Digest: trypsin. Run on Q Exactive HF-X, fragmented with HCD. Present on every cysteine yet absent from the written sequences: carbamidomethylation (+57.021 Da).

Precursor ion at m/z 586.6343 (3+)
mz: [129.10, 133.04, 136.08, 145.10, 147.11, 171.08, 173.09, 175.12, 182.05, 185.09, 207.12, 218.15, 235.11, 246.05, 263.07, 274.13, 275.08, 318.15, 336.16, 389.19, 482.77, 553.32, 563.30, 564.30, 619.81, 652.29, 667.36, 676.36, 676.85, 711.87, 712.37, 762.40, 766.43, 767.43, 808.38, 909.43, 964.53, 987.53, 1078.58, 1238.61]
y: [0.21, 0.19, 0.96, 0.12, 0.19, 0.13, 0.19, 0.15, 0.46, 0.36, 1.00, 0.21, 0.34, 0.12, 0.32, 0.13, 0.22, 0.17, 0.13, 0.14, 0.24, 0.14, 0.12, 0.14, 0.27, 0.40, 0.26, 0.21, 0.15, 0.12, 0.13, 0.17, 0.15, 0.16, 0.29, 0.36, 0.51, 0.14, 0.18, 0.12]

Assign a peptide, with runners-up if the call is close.
AYTAICNPTVNSYKR
Reliability: 99%

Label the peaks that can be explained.
mz,ion
133.04,imm. C(cam)
136.08,imm. Y
145.10,internal-TA-28
173.09,internal-TA
175.12,y1
207.12,a2
235.11,b2
274.13,internal-IC
275.08,internal-CN
318.15,b3-18
336.16,b3
389.19,b4-18
482.77,y8^2+
553.32,y4
619.81,y10^2+
667.36,y5
711.87,y12^2+
712.37,y12^2+ isotope
762.40,y13^2+
766.43,y6
964.53,y8
1078.58,y9
1238.61,y10

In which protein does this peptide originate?
Glutamine synthetase (glnA, A0AAW8RGU0, Carnobacterium divergens), residues 284 to 298 (not unique: other genes encoding it, 1).

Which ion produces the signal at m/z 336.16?
m/z 336.16, ion b3, the first 3 residues (AYT), charge 1+.